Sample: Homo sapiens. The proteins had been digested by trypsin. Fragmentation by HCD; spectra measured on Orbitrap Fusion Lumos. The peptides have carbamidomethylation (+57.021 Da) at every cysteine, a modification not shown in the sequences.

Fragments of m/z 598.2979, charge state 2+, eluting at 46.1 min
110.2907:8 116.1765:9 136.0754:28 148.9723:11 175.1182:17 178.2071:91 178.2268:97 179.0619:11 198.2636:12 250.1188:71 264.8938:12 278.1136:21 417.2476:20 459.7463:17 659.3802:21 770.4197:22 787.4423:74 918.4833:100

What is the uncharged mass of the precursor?
The calculation (m/z − 1.00728) × 2 returns 1194.581 Da.

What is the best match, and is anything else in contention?
NYMQK(gg)LER
Confidence in the match: high
Alternative assignments: nothing close

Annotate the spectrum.
175.1182 (y(1) +R); 417.2476 (y(3) +LE); 659.3802 (y(4) +K(gg)); 787.4423 (y(5) +Q); 918.4833 (y(6) +M); 459.7463 (y(6)++); 278.1136 (b(2) +NY); 770.4197 (y(5)-NH3); 250.1188 (a(2)); 136.0754 (imm. Y)

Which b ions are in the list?
b2.